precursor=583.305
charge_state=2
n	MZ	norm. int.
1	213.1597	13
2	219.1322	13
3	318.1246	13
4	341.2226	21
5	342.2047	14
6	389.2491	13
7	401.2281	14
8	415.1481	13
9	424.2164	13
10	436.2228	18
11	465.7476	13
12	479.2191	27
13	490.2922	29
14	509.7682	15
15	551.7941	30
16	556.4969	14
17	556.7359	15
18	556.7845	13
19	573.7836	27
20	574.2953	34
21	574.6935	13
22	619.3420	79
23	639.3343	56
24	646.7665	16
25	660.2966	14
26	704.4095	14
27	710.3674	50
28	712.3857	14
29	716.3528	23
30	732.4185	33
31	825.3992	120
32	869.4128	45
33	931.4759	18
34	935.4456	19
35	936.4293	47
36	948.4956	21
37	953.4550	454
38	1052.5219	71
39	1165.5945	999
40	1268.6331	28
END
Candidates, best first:
* IVQDAYK[+72.0211]EK [0.40]
* IVQDAYKEK[+72.0211] [0.30]
* other [0.30]
Precursor neutral mass: 1164.595 Da
Matched peaks for the leading candidate:
b2	213.1597
b3	341.2226
precursor-18^2+	574.2953
y4	639.3343
y5	710.3674
y6	825.3992
y7-18	935.4456
y7-17	936.4293
y7	953.4550
y8	1052.5219

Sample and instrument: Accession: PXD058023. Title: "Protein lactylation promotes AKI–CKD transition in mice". This one is from Mus musculus. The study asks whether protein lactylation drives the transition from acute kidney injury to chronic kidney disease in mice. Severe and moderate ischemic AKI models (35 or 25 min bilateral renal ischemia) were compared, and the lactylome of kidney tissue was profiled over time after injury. The digest was prepared with trypsin. What were the spectra measured on? timsTOF Pro. Note that fragments of known charge are reported as if singly charged.